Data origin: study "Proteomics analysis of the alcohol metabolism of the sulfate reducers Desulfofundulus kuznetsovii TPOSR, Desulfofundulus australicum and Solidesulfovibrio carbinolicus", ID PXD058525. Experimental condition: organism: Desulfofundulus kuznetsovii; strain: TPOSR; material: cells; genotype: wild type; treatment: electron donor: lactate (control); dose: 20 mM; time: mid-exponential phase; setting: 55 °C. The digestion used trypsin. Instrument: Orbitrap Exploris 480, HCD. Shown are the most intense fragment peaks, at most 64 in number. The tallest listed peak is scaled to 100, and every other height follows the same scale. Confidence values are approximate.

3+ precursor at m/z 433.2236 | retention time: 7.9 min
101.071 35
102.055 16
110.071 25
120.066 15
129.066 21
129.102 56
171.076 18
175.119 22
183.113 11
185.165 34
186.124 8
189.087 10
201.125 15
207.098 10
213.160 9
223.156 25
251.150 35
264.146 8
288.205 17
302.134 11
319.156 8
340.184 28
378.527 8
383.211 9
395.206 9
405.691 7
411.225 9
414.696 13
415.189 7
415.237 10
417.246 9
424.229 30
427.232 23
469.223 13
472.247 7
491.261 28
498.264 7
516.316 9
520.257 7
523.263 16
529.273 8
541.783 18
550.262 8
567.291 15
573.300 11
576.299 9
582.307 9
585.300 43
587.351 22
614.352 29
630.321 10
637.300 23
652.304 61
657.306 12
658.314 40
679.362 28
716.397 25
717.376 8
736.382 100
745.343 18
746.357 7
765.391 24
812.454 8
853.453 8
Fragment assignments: 585.30 y11²⁺ | 101.07 a2 | 491.26 y9²⁺ | 716.40 y6 | 110.07 immonium H | 427.23 y7²⁺ | 175.12 y1 | 587.35 y5 | 129.07 b2 | 541.78 y10²⁺ | 288.21 y2 | 102.06 immonium E | 576.30 y11-H2O²⁺ | 516.32 y4 | 417.25 y3 | 853.45 y7
Plausible peptides:
#1 GASTGAHEAVELR [99%]
Modifications: none; Molecular formula: C53H88N18O20; Precursor mass error: +5.2 ppm; Backbone bonds with an ion: 10 of 12; Precursor neutral mass: 1296.649 Da; Cleavage: one end was not made by the enzyme